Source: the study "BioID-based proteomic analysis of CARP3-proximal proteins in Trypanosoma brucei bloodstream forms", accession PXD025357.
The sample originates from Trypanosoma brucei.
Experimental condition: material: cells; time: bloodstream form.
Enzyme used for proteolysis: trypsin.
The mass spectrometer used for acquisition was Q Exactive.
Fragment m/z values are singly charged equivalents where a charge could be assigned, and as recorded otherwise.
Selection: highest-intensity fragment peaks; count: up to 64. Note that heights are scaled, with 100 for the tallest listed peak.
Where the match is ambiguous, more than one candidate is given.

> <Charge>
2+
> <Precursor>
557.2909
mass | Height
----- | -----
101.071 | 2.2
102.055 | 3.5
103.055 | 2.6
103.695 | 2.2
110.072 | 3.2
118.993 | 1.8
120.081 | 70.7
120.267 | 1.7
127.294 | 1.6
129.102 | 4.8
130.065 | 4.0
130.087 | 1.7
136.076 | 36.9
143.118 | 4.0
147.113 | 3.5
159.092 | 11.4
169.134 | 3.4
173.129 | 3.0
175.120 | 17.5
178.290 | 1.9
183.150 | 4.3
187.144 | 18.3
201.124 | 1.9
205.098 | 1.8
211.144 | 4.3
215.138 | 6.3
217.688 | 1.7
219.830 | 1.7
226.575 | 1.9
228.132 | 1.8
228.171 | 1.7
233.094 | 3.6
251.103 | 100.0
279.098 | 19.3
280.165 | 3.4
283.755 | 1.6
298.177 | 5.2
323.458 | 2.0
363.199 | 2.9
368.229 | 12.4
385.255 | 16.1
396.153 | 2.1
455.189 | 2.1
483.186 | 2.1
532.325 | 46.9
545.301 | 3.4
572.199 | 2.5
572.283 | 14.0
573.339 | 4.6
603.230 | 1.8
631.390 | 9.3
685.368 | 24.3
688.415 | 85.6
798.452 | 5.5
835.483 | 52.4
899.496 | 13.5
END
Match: DYFGVFPLR
Conf.: 99%
Lower-ranked matches: none in contention
Molecular formula: C55H76N12O13 | Calculated monoisotopic mass: 1112.5655 Da | Error: +1.6 ppm | Share of listed intensity explained: 72% | Backbone bonds with an ion: 6 of 8 | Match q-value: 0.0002 | Species: Trypanosoma brucei | Precursor neutral mass: 1112.567 Da | Order not fixed by the main ion series: D1-Y2, P7-L8
Matched peaks: 175.120 = y1 | 385.255 = y3 | 532.325 = y4 | 631.390 = y5 | 688.415 = y6 | 835.483 = y7 | 279.098 = b2 | 483.186 = b4 | 368.229 = y3-NH3 | 251.103 = a2 | 183.150 = internal PL-CO | 205.098 = internal FG | 211.144 = internal PL | 120.081 = imm. F | 136.076 = imm. Y